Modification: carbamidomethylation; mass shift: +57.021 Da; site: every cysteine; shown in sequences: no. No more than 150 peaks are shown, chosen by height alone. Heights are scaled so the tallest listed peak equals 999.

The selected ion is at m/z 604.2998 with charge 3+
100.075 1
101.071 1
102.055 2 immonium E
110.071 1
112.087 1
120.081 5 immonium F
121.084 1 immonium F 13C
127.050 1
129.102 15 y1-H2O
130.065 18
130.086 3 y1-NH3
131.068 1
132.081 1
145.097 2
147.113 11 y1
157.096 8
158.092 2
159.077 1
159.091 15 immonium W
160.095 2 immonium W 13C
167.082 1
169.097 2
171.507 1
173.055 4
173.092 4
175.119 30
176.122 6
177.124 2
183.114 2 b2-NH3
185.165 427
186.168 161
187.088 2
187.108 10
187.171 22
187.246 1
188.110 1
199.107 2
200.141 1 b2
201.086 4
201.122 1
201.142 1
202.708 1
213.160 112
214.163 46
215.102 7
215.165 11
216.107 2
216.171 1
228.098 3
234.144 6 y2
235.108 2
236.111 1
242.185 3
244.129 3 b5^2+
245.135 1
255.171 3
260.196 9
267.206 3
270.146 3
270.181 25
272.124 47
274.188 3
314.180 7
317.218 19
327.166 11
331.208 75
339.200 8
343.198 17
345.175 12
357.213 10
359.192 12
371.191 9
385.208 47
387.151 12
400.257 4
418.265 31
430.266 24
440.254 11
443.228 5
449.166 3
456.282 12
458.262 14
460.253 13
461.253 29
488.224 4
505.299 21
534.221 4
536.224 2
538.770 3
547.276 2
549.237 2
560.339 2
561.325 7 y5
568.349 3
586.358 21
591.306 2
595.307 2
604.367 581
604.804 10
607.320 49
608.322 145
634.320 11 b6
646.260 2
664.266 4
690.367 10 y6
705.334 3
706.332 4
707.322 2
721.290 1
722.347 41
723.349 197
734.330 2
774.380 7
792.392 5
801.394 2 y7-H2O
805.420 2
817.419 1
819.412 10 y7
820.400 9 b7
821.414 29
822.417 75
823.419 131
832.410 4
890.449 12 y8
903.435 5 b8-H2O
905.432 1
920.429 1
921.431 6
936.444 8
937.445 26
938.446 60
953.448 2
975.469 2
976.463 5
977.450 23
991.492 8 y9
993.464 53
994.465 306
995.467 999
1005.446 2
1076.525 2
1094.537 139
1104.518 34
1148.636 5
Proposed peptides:
- KAEASFWTAEEVDLSK: fairly confident, 90%
PTMs: none | Formula: C81H123N19O28 | Monoisotopic mass: 1809.8785 Da | Precursor error: -0.5 ppm | Matched intensity: 3% | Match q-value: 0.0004 | Order not shown by the fragments: K1-A2, E3-S5, V12-L14

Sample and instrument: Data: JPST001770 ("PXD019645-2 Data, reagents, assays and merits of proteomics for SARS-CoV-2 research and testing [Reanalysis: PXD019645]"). Digested with trypsin. Instrument of acquisition: Orbitrap Fusion Lumos.